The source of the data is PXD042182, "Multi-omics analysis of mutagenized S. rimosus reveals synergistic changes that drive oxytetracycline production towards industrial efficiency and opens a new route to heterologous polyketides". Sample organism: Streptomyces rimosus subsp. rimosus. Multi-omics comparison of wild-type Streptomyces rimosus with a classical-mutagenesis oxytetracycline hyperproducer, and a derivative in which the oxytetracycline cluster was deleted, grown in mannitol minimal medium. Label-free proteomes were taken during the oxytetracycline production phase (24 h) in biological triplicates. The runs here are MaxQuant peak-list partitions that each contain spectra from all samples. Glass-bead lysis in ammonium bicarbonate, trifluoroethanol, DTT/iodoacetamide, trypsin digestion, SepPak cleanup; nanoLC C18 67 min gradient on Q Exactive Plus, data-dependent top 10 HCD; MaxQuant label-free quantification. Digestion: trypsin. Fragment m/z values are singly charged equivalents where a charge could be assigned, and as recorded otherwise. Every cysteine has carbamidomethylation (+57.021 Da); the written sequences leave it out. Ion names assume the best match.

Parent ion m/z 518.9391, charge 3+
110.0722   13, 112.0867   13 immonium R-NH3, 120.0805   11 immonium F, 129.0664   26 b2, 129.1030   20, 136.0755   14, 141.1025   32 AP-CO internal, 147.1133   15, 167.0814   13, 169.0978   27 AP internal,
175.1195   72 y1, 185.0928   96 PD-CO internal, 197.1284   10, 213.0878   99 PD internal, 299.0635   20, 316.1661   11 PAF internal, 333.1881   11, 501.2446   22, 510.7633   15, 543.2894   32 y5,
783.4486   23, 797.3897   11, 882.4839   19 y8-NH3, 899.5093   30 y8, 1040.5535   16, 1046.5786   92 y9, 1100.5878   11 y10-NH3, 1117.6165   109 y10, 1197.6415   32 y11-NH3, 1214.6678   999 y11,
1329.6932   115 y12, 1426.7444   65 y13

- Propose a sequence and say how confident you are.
  GAPDPAFSLRPAAER
Match probability: 99%
Alternatives: n/a

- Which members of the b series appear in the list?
  b2.

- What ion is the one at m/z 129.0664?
  The peak at m/z 129.0664 is the ion b2, which here means the first 2 residues (GA), charge 1+.

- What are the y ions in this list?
  y1, y5, y8, y9, y10, y11, y12 and y13.